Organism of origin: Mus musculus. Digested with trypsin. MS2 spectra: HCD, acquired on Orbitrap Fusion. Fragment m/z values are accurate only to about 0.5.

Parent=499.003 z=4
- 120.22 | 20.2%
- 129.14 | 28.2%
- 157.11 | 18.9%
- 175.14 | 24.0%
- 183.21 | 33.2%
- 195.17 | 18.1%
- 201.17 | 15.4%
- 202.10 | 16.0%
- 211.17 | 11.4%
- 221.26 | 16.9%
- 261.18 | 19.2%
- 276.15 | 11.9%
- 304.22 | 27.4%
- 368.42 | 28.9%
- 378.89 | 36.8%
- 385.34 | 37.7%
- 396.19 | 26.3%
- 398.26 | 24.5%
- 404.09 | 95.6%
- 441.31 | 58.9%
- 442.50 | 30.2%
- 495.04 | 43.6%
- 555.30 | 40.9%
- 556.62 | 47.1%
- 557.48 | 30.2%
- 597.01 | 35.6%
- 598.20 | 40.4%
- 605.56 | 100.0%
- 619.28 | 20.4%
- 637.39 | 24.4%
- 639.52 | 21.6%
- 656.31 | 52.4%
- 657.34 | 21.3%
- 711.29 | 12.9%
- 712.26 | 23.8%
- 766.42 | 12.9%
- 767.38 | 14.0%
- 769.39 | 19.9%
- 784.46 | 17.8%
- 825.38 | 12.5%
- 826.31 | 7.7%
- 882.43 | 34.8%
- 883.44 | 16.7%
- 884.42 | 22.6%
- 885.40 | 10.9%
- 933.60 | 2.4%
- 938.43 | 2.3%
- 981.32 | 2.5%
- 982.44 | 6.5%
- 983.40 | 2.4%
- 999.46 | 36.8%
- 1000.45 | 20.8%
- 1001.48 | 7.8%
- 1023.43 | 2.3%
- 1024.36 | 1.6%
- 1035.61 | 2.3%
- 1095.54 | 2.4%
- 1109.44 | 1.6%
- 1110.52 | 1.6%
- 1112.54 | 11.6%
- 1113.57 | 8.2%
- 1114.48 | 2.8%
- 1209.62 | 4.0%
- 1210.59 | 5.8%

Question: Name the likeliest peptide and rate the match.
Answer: SNGHIKFPLDDLTNHER, 0.99

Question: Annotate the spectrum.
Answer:
imm. F: 120.22
y1-H2O: 157.11
y1: 175.14
b2: 202.10
y3^2: 221.26
y2: 304.22
y6^2: 385.34
b4: 396.19
y10^3: 404.09
y3 or b8^2: 441.31
y4: 555.30
y9^2: 556.62
y15^3: 598.20
y10^2: 605.56
b6-H2O: 619.28
b6: 637.39
y5: 656.31
y5+i: 657.34
b7-H2O: 766.42
b7-NH3: 767.38
y6: 769.39
b7: 784.46
y7: 884.42
y7+i: 885.40
y8-NH3: 982.44
y8-NH3+i: 983.40
y8: 999.46
y8+i: 1000.45
y9-NH3: 1095.54
y9: 1112.54
y9+i: 1113.57
y10: 1209.62

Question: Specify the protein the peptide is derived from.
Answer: Rho GTPase-activating protein 11A (Arhgap11a, Q80Y19), residues 918 to 934.

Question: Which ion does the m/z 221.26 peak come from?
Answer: m/z 221.26 is labelled y3^2, which refers to the last 3 residues (HER), charge 2+.

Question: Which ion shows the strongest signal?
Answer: m/z: 605.56 | Ion: y10^2 | Description: the last 10 residues (PLDDLTNHER), charge 2+

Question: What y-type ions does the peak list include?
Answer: y1, y2, y3, y4, y5, y6, y7, y8, y9, y10 and y15.